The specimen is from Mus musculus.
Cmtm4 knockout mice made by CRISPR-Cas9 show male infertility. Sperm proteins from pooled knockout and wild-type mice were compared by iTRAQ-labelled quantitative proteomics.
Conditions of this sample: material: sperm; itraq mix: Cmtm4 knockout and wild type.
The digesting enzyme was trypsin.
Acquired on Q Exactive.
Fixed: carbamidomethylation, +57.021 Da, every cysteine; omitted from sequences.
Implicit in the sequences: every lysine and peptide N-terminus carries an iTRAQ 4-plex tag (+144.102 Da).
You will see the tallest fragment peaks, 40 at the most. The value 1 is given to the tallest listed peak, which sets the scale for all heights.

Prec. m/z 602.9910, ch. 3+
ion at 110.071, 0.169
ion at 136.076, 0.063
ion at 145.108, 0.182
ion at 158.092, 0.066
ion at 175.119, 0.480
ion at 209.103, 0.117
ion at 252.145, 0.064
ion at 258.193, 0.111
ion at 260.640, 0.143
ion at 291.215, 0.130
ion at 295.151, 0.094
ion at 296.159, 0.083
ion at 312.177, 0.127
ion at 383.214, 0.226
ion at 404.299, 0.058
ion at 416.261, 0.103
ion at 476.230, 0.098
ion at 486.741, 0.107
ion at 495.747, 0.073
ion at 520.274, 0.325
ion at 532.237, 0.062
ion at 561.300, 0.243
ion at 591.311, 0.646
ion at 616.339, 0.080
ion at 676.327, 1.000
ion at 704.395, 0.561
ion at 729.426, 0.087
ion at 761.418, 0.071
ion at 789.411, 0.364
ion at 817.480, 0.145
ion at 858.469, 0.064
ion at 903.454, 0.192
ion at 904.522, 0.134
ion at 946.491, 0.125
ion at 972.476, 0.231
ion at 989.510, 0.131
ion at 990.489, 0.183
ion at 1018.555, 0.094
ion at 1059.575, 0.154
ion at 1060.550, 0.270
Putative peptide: LSTDDLNSLIAHAHR
Posterior probability: 99%
Other candidates: none close
PTMs: only the fixed ones
Elemental formula: C74[13C]3H127N24[15N]O25
Calculated monoisotopic mass: 1805.9506 Da
Matched intensity: 76%
Protein match: MICOS complex subunit Mic60 (Immt, Q8CAQ8)
Residues: 395-409
Observed mass: 1805.951 Da
Order taken from the database: S2-D4
Assignments: 110.071: imm H; 145.108: intact tag; 158.092: y1-NH3; 175.119: y1; 209.103: int(AH); 258.193: b1; 260.640: y4++; 295.151: y2-NH3; 296.159: y5++; 312.177: y2; 383.214: y3; 520.274: y4; 561.300: b4; 591.311: y5; 676.327: b5; 704.395: y6; 761.418: a6; 789.411: b6; 817.480: y7; 903.454: b7; 972.476: b8-H2O; 990.489: b8; 1018.555: y9